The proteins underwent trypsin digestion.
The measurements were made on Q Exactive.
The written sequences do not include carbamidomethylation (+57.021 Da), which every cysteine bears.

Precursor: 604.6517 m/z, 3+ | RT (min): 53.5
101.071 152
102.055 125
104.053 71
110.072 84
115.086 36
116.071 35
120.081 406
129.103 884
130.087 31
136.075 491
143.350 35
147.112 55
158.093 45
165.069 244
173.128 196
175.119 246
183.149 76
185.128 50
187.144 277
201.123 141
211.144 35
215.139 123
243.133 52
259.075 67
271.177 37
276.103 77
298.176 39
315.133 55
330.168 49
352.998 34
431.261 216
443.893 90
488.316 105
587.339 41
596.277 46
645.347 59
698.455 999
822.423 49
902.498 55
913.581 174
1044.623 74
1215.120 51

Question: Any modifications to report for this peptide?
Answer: Yes: oxidation on M1.

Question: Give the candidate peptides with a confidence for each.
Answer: M[Oxidation]QYSLEMSKPISLIR - 99%

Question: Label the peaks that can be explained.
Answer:
y6 698.455
immonium Y 136.075
y1 175.119
y8 913.581
immonium Q 101.071
immonium E 102.055
y4 488.316
b2 276.103
y9 1044.623
immonium M 104.053
b2-NH3 259.075
SLE internal 330.168
y1-NH3 158.093
y10^2 587.339
PIS internal 298.176
y2-NH3 271.177